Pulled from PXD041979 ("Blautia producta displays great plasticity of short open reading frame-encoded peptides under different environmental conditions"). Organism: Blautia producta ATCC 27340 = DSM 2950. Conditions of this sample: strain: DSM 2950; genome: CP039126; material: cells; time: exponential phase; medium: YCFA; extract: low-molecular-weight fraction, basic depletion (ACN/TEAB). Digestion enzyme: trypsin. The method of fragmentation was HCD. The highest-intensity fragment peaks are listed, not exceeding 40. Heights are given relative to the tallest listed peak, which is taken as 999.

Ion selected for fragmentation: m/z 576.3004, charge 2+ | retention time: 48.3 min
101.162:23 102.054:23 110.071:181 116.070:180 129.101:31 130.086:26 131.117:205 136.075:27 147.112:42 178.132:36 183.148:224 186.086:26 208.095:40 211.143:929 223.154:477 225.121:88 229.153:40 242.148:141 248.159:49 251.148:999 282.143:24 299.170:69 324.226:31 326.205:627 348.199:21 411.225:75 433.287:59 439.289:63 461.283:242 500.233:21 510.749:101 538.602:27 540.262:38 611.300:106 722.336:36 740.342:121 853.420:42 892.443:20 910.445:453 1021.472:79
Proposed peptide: LQGIEAEYTK
Estimated confidence: 0.99
Alternatives: n/a
Modifications: none | Elemental formula: C51H82N12O18 | Calculated monoisotopic mass: 1150.5870 Da | Explained intensity: 26% | Cleavages seen: 8 of 9 | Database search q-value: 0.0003 | Protein match: DUF4355 domain-containing protein (GXM18_17880, A0ABX6JAN9) | Species: Blautia producta | Measured neutral mass: 1150.586 Da
Peaks accounted for: imm E = 102.054 | y1-18 = 129.101 | y1-17 = 130.086 | imm Y = 136.075 | y1 = 147.112 | b2-17 = 225.121 | b2 = 242.148 | y2 = 248.159 | b3-17 = 282.143 | b3 = 299.170 | y3 = 411.225 | y9-18^2 = 510.749 | y4 = 540.262 | y5 = 611.300 | y6-18 = 722.336 | y6 = 740.342 | y7 = 853.420 | y8-18 = 892.443 | y8 = 910.445 | y9-17 = 1021.472